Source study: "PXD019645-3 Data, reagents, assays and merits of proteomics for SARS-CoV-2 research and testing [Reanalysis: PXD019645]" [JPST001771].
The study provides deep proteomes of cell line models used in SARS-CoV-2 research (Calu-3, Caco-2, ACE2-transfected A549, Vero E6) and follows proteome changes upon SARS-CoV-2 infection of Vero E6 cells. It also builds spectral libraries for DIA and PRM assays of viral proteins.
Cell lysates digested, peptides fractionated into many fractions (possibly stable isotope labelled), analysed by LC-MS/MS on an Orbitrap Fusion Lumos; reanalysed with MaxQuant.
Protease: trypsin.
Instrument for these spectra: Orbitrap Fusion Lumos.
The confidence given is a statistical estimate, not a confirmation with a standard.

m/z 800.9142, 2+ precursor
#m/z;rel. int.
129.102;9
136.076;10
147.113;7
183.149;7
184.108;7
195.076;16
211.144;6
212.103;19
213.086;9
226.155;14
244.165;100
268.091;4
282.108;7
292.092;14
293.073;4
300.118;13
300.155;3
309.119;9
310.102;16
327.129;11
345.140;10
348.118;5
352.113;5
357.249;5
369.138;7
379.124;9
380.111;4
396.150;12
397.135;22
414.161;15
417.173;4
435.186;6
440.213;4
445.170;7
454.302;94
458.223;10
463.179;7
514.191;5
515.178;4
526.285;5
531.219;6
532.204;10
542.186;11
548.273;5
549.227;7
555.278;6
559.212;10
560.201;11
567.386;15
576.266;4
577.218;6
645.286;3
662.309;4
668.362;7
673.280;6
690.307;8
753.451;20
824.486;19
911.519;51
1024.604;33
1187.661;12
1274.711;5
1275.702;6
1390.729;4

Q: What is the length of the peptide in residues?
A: Residue count: 15.

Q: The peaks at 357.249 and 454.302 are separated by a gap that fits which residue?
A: The observed gap, 97.053, agrees with the residue mass of proline (P), 97.053.

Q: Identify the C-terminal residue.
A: Lysine (K).

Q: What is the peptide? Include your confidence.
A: NPDSYLSAGEIPLPK 0.99

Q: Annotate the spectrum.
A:
| m/z | ion |
|---|---|
| 129.102 | y1-H2O |
| 136.076 | Y immonium |
| 147.113 | y1 |
| 183.149 | int IP-CO |
| 184.108 | a2 |
| 195.076 | b2-NH3 |
| 211.144 | int IP |
| 212.103 | b2 |
| 213.086 | int PD |
| 226.155 | y2-H2O |
| 244.165 | y2 |
| 282.108 | int PDS-H2O |
| 300.118 | int PDS |
| 300.155 | int GEI |
| 309.119 | b3-H2O |
| 310.102 | b3-NH3 |
| 327.129 | b3 |
| 345.140 | int SAGE |
| 357.249 | y3 |
| 396.150 | b4-H2O |
| 397.135 | b4-NH3 |
| 414.161 | b4 |
| 454.302 | y4 |
| 463.179 | int PDSY |
| 549.227 | a5 |
| 559.212 | b5-H2O |
| 560.201 | b5-NH3 |
| 567.386 | y5 |
| 576.266 | int PDSYL |
| 577.218 | b5 |
| 662.309 | a6 |
| 673.280 | b6-NH3 |
| 690.307 | b6 |
| 753.451 | y7 |
| 824.486 | y8 |
| 911.519 | y9 |
| 1024.604 | y10 |
| 1187.661 | y11 |